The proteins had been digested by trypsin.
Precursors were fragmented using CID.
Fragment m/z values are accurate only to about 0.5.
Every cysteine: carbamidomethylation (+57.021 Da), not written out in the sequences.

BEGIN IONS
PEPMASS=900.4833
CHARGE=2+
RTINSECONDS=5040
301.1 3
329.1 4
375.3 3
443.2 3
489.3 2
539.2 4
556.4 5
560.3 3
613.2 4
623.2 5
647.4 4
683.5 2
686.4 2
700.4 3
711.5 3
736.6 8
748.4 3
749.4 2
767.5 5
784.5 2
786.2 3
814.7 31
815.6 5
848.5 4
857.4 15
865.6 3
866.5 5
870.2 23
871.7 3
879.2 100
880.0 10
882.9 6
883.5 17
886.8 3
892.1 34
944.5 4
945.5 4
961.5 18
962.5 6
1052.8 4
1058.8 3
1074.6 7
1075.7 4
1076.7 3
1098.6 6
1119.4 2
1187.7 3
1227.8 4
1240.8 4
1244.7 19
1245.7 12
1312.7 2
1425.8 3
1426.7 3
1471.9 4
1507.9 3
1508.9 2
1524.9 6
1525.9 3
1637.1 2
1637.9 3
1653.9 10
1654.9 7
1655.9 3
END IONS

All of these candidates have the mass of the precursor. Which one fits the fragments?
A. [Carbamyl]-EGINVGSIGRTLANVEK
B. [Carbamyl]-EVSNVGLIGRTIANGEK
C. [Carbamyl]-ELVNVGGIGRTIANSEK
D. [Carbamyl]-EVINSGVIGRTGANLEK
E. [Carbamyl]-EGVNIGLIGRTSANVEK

It is E, [Carbamyl]-EGVNIGLIGRTSANVEK. Matched b and y ions per candidate: 16 for A, 5 for B, 4 for C, 5 for D and 23 for E.

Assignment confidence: 0.90
Peak assignments: 329.1 is b3, 375.3 is y3, 443.2 is b4, 489.3 is y4, 539.2 is b5-NH3, 556.4 is b5, 560.3 is y5, 613.2 is b6, 647.4 is y6, 736.6 is y14++, 748.4 is y7, 814.7 is y16++, 944.5 is y9-NH3, 961.5 is y9, 962.5 is y9 isotope, 1074.6 is y10, 1075.7 is y10 isotope, 1187.7 is y11, 1240.8 is b12, 1244.7 is y12, 1245.7 is y12 isotope, 1425.8 is b14, 1426.7 is b14 isotope, 1471.9 is y14, 1507.9 is b15-NH3, 1508.9 is b15-NH3 isotope, 1524.9 is b15, 1525.9 is b15 isotope, 1653.9 is b16, 1654.9 is b16 isotope